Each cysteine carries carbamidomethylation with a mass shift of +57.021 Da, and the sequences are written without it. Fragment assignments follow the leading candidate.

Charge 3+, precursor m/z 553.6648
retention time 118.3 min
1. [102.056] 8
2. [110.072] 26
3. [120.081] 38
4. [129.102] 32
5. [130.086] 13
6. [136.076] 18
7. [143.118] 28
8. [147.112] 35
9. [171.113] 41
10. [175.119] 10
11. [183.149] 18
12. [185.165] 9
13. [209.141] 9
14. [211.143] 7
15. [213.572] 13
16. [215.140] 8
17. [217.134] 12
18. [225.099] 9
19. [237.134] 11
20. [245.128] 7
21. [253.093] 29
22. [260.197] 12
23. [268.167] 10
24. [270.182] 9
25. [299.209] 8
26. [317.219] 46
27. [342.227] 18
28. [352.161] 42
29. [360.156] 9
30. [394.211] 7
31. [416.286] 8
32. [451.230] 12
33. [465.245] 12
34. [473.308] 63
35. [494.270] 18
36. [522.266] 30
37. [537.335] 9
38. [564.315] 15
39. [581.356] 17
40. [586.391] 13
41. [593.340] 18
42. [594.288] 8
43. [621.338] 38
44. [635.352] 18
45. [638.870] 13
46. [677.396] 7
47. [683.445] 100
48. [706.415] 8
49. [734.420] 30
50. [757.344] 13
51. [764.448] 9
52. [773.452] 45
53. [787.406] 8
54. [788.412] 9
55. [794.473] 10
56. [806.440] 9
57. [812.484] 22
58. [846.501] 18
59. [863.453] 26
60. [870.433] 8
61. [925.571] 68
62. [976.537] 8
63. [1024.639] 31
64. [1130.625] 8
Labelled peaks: none
Proposed sequence: no confident match
Neutral mass: 1657.973 Da

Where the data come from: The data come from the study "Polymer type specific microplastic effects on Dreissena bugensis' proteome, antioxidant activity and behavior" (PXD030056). Sample from Dreissena rostriformis bugensis. Sample details: material: digestive gland. Cleavage enzyme: trypsin. The instrument used was Q Exactive HF-X.